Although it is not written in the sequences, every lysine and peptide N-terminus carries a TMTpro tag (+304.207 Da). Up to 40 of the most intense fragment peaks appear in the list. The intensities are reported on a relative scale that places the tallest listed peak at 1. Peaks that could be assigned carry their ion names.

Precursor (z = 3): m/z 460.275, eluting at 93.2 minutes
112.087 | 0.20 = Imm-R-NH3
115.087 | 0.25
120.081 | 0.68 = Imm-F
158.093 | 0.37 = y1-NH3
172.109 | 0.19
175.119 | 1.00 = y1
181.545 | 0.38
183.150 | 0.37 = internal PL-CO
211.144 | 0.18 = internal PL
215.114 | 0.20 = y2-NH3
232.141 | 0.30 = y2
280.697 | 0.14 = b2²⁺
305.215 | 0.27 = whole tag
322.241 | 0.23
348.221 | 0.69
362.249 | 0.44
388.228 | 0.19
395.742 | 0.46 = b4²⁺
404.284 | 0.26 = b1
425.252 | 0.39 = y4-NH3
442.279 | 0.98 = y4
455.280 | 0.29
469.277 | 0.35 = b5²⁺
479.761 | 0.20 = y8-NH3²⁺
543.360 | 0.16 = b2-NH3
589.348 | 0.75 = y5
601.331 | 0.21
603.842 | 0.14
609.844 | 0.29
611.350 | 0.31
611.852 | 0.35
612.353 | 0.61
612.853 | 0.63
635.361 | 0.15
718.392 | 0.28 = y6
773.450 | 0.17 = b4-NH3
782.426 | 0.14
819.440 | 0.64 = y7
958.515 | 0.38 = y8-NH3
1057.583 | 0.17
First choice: VRTEFPLGR
Reliability: confident, 99%
Matched intensity: 61%; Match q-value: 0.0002; Observed mass: 1377.803 Da; Residues the ladder does not order: P6-L7

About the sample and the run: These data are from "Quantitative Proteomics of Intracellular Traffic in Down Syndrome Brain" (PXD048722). Taxon: Mus musculus. For digestion, trypsin was used. For these measurements the instrument was Orbitrap Fusion.